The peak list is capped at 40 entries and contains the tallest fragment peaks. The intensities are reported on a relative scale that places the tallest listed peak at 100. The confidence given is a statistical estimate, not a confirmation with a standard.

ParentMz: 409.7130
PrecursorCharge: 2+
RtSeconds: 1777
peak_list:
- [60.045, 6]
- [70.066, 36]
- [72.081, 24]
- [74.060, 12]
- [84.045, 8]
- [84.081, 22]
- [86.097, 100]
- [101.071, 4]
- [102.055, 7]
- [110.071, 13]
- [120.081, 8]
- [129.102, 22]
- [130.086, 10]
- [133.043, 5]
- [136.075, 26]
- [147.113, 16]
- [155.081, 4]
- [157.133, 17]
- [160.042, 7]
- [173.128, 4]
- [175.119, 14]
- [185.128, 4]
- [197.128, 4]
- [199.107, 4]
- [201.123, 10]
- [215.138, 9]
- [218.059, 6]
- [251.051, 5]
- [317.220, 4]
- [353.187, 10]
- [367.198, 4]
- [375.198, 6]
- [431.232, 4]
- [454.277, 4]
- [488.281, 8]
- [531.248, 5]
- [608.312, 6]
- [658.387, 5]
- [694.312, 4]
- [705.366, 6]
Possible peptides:
- C[Carbamidomethyl]GLLAER - 75%
- other - 25%
Assignments: 84.045 = immonium E-H2O, 86.097 = immonium L/I, 102.055 = immonium E, 133.043 = a1+, 175.119 = y1+, 218.059 = b2+, 375.198 = y3+, 488.281 = y4+, 658.387 = y6+

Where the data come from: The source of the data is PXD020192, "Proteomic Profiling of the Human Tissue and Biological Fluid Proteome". The sample was sourced from Homo sapiens. Proteins were proteolysed with trypsin. Tandem mass spectra were obtained on Q Exactive HF by means of HCD fragmentation.